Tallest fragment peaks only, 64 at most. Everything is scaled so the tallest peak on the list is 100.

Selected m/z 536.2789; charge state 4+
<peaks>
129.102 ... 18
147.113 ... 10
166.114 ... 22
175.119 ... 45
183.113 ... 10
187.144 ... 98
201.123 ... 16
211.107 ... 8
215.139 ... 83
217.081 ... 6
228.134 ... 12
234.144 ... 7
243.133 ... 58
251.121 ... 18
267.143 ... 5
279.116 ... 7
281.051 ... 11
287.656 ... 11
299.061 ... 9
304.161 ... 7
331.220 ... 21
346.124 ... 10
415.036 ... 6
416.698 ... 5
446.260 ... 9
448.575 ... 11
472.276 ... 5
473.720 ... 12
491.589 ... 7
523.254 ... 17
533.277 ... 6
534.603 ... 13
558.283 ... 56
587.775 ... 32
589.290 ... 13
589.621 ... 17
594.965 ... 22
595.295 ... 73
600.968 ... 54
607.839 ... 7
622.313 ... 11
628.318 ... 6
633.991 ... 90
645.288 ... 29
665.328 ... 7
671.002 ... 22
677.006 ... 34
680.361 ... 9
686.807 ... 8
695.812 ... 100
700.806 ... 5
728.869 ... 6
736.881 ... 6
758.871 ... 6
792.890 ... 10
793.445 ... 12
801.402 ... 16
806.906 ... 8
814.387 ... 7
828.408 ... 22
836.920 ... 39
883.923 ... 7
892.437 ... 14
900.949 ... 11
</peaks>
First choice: LEVQAEEERKQVENERR (99%)
Elemental formula: C87H148N30O33 | Calculated monoisotopic mass: 2141.0825 Da | Error: +1.9 ppm | Backbone bonds with an ion: 11 of 16 | Measured neutral mass: 2141.086 Da | Order not shown by the fragments: R9-E13, N14-E15
Fragment annotation:
  175.119 y1
  331.220 y2
  166.114 y2 2+
  287.656 y4 2+
  607.839 y9 2+
  448.575 y10 3+
  736.881 y11 2+
  491.589 y11 3+
  801.402 y12 2+
  534.603 y12 3+
  836.920 y13 2+
  558.283 y13 3+
  900.949 y14 2+
  600.968 y14 3+
  633.991 y15 3+
  677.006 y16 3+
  243.133 b2
  792.890 y12-NH3 2+
  828.408 y13-NH3 2+
  892.437 y14-NH3 2+
  215.139 a2
  228.134 internal-VQ

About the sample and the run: The origin of the sample is Homo sapiens. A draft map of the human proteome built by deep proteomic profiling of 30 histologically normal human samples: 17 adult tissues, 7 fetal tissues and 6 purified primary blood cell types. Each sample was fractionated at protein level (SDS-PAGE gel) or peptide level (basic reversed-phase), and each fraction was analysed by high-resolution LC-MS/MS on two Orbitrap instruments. Conditions of this sample: clinical group: histologically normal; time: fetal; material: heart; extract: basic reversed-phase peptide fractionation; method: basic reversed-phase fractionation, LTQ Orbitrap Elite; fraction: 16. Digestion enzyme: trypsin. Precursor fragmentation: HCD.